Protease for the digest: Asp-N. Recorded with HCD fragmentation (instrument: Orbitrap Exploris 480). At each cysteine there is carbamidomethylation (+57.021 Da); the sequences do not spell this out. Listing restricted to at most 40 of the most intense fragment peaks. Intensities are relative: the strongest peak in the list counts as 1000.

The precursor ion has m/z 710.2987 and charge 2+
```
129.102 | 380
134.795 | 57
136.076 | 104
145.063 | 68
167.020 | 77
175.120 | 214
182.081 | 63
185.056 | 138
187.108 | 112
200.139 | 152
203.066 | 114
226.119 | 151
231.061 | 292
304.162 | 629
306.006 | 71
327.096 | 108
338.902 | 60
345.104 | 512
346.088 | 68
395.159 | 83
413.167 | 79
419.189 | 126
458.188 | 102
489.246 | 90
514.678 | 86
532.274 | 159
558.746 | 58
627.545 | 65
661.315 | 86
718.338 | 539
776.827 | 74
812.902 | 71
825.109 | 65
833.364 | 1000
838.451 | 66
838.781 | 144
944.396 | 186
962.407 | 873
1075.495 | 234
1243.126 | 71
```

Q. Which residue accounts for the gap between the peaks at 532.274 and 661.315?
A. The gap is 129.041, which matches glutamate (E), residue mass 129.043.

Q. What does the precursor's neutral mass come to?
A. 1418.583 Da; that is (m/z − 1.00728) times 2.

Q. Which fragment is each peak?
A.
y1	175.120
y2	304.162
y3	419.189
y4	532.274
y5	661.315
y6	718.338
y7	833.364
y8	962.407
y9	1075.495
b2	231.061
b3	345.104
b4	458.188
y8-H2O	944.396
b3-H2O	327.096
a2	203.066

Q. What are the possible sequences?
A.
#1 DDNLEDGEIDER (99%)